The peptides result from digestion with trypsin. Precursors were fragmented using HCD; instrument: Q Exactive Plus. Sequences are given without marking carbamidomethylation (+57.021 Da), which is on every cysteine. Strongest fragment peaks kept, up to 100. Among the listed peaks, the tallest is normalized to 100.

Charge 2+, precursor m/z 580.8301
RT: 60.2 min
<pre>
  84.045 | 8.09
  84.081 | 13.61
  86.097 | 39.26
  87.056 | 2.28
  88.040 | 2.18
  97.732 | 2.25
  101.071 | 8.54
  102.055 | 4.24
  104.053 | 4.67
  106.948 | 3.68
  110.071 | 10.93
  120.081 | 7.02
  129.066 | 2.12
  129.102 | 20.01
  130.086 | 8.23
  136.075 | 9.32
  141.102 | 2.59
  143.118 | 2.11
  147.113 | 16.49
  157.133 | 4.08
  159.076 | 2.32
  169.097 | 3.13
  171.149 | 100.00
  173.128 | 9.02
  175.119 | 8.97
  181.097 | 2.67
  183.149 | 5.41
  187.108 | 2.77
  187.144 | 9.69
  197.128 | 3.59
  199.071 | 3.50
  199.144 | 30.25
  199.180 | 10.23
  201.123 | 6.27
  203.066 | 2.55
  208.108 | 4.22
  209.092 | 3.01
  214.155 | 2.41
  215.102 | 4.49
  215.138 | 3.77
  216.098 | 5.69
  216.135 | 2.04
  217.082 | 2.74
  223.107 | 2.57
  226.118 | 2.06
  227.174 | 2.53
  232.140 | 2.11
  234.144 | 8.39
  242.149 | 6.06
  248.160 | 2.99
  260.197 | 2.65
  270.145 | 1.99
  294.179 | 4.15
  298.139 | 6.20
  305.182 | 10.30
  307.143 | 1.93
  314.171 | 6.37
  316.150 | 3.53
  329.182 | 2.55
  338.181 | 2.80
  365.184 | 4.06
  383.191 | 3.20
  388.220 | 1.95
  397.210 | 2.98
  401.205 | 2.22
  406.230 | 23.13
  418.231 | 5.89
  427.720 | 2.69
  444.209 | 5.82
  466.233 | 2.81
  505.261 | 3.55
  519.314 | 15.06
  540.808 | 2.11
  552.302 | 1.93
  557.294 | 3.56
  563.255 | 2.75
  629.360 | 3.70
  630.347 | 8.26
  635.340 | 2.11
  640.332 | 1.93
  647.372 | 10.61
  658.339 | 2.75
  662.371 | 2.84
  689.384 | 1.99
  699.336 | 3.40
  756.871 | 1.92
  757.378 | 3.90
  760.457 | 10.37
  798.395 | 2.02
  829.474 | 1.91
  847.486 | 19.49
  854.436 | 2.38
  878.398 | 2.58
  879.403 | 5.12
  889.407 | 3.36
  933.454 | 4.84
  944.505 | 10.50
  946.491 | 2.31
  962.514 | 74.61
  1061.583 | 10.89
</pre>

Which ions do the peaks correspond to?
84.045,imm. Q-NH3
84.081,imm. K-NH3
86.097,imm. L/I
88.040,imm. D
101.071,imm. Q
129.102,y1-H2O
130.086,y1-NH3
147.113,y1
159.076,internal TG
171.149,a2
173.128,internal SL-CO
187.108,internal VD-CO
187.144,internal LT-CO
197.128,internal LT-H2O
199.144,b2
201.123,internal SL
203.066,internal DS
214.155,internal LQ-CO
215.102,internal VD
215.138,internal LT
242.149,internal LQ
248.160,y2
298.139,internal DSL-H2O
305.182,y3
314.171,b3
316.150,internal DSL
329.182,internal SLQ
383.191,b4-H2O
388.220,y4-H2O
401.205,b4
406.230,y4
444.209,internal DSLQ
519.314,y5
629.360,y6-H2O
630.347,y6-NH3
647.372,y6
760.457,y7
829.474,y8-H2O
847.486,y8
944.505,y9-H2O
962.514,y9
1061.583,y10

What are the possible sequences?
VVDSLQLTGTK
Assignment confidence: 0.99

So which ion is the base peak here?
The ion at m/z 171.149 is a2, corresponding to the first 2 residues (VV), charge 1+, minus CO.

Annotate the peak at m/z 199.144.
That's b2 at m/z 199.144, in other words the first 2 residues (VV), charge 1+.